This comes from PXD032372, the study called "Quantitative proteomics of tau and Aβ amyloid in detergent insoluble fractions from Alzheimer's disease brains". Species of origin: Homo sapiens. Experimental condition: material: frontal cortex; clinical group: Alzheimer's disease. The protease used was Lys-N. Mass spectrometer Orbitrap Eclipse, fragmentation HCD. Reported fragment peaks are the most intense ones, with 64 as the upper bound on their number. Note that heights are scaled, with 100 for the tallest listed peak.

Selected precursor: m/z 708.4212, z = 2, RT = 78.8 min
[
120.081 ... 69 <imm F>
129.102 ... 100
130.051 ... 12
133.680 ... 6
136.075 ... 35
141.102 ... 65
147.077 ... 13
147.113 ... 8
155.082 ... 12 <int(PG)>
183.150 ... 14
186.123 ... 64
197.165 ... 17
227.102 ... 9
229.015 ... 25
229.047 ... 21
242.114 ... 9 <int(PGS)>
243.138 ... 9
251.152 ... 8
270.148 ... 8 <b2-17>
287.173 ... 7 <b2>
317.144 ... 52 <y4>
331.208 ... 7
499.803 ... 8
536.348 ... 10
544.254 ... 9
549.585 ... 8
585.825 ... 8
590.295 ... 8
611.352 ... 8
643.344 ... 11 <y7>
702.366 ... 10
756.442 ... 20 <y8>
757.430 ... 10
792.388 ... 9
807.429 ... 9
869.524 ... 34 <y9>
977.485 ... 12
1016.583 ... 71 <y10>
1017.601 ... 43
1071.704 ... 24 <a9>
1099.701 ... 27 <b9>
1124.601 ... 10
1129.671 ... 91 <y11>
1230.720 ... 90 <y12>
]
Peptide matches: {"K(+57.02)TLFILRGLPGSG": "65%", "(+57.02)-KTLFILRGLPGSG": "25%"}
These differ only in where the modification sits.
Source protein: 2',3'-cyclic-nucleotide 3'-phosphodiesterase (CNP, P09543)
Location: 50-62
Precursor neutral mass: 1414.828 Da